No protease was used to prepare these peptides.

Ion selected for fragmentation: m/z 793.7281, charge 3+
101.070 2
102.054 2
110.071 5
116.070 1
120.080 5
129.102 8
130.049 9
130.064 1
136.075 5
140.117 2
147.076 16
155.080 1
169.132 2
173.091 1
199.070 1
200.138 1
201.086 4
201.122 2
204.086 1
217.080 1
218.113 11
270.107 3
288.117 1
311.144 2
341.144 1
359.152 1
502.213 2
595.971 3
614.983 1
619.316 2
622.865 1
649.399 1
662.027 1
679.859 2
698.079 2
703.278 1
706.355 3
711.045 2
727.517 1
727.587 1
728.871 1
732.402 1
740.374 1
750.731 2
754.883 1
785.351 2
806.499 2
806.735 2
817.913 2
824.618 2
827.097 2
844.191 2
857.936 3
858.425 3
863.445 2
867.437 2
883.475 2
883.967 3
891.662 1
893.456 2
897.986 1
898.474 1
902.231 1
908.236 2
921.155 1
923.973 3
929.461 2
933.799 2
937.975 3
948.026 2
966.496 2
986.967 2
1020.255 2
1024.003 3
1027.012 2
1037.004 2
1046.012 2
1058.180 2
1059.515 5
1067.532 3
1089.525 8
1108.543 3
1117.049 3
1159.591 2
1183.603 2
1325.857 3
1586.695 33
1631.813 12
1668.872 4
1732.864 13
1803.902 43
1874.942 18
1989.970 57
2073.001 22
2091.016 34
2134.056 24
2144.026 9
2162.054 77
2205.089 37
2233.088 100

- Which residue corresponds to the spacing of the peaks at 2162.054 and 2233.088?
  The difference is 71.034, which corresponds to alanine (A), residue mass 71.037.

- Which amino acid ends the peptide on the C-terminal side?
  Q, glutamine.

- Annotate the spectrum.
  2233.088 -> b20; 2162.054 -> b19; 1989.970 -> b17; 1803.902 -> b15; 2205.089 -> a20; 2091.016 -> b18; 2134.056 -> a19; 2073.001 -> b18-H2O; 1874.942 -> b16; 147.076 -> y1; 1732.864 -> b14; 1631.813 -> b13; 218.113 -> y2; 2144.026 -> b19-H2O; 130.049 -> y1-NH3; 1089.525 -> b9; 136.075 -> imm. Y; 201.086 -> y2-NH3; 937.975 -> b16²⁺; 1108.543 -> b20-NH3²⁺; 858.425 -> b14-NH3²⁺; 270.107 -> internal-ADT-H2O; 857.936 -> b14-H2O²⁺; 1117.049 -> b20²⁺; 619.316 -> b5; 1046.012 -> b18²⁺; 679.859 -> b11²⁺; 1037.004 -> b18-H2O²⁺; 929.461 -> b16-NH3²⁺; 986.967 -> b17-NH3²⁺; 101.070 -> imm. Q; 893.456 -> b15-H2O²⁺; 359.152 -> internal-TAAD; 217.080 -> internal-DT; 732.402 -> b6; 173.091 -> internal-TA; 199.070 -> internal-DT-H2O; 155.080 -> internal-TA-H2O; 288.117 -> internal-ADT

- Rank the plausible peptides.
  RDYIALNQDLRSWTAADTAAQ - secure